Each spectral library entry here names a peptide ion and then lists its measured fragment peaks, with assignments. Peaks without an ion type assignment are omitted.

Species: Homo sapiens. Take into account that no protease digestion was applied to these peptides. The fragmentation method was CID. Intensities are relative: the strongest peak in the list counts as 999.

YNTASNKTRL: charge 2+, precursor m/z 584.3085
379.162 243 b3
389.249 430 y3
436.748 224 y8-H2O++
445.756 405 y8++
502.778 478 y9++
518.761 541 b9++
575.302 999 precursor-H2O++
718.420 658 y6
789.456 488 y7
890.501 473 y8
Confidence: very strong, 99%

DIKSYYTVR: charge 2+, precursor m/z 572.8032
201.124 60 a2
242.186 47 internal-IK
339.203 34 b3-H2O
357.213 22 b3
375.235 51 y3
426.234 31 b4-H2O
444.244 79 b4
449.743 75 y7-H2O++
450.237 123 y7-NH3++
458.748 977 y7++
506.286 114 y8-H2O++
515.290 968 y8++
538.296 99 y4
563.799 164 precursor-H2O++
564.290 261 precursor-NH3++
589.297 18 b5-H2O
607.311 23 b5
701.362 226 y5
770.379 63 b6
788.394 999 y6
916.488 145 y7
Confidence: very strong, 99%

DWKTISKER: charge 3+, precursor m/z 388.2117
260.148 26 y4++
274.118 85 a2
284.102 42 b2-H2O
302.112 41 b2
304.161 47 y2
349.870 999 y8+++
367.213 90 y6++
382.207 145 precursor-H2O+++
382.535 113 precursor-NH3+++
422.256 29 y7-H2O++
422.747 28 y7-NH3++
431.261 324 y7++
432.254 38 y3
519.293 52 y4
524.297 29 y8++
Confidence: very strong, 99%